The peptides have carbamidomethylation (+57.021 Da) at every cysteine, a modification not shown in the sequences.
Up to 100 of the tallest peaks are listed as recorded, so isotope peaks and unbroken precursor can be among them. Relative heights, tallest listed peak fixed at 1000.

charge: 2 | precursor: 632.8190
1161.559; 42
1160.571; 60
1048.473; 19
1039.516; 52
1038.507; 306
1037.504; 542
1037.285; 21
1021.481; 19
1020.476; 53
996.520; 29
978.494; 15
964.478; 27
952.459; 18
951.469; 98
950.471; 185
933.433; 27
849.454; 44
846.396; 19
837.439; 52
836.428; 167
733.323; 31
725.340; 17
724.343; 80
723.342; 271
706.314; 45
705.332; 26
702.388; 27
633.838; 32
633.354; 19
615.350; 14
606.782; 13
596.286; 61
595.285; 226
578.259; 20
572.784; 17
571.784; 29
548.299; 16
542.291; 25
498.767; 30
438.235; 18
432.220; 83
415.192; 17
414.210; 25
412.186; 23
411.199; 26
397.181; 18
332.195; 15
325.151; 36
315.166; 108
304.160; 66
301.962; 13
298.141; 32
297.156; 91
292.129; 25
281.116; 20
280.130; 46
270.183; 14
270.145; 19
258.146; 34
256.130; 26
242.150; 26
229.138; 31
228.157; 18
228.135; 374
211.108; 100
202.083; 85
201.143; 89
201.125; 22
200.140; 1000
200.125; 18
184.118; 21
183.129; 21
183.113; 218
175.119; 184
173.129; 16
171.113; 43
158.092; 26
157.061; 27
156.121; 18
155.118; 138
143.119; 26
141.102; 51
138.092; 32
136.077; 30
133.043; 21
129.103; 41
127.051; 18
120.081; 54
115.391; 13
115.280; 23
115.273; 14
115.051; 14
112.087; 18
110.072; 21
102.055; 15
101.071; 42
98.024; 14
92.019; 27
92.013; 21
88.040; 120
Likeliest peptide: NLSNLQYQER - near certain
Elemental formula: C53H85N17O19
Monoisotopic mass: 1263.6208 Da
Matched intensity: 75%
Backbone bonds with an ion: 8 of 9
Neutral mass: 1263.623 Da
Stretches of unproven order: N1-L2
Peak identities: Imm-Q (101.071), Imm-E (102.055), Imm-R-NH3 (112.087), Imm-Y (136.077), y1-NH3 (158.092), internal LS-CO (173.129), y1 (175.119), internal LS-H2O (183.113), internal LS-H2O M+1 (184.118), a2 (200.140), internal LS (201.125), a2 M+1 (201.143), internal SN (202.083), b2-NH3 (211.108), b2 (228.135), b2 M+1 (229.138), internal LQ (242.150), internal QY (292.129), b3-H2O (297.156), b3-NH3 (298.141), y2 (304.160), b3 (315.166), b4-H2O (411.199), b4-NH3 (412.186), y3-H2O (414.210), y3-NH3 (415.192), y3 (432.220), b5 (542.291), y4-NH3 (578.259), y4 (595.285), y4 M+1 (596.286), y5-H2O (705.332), y5-NH3 (706.314), y5 (723.342), y5 M+1 (724.343), y5 M+2 (725.340), y6 (836.428), y7 (950.471), y7 M+1 (951.469), y8-NH3 (1020.476), y8-NH3 M+1 (1021.481), y8 (1037.504), y8 M+1 (1038.507), y8 M+2 (1039.516)

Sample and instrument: Sample species: Sus scrofa domesticus. The proteins underwent trypsin digestion. The peptide ions were fragmented by HCD; the mass spectrometer was Q Exactive HF.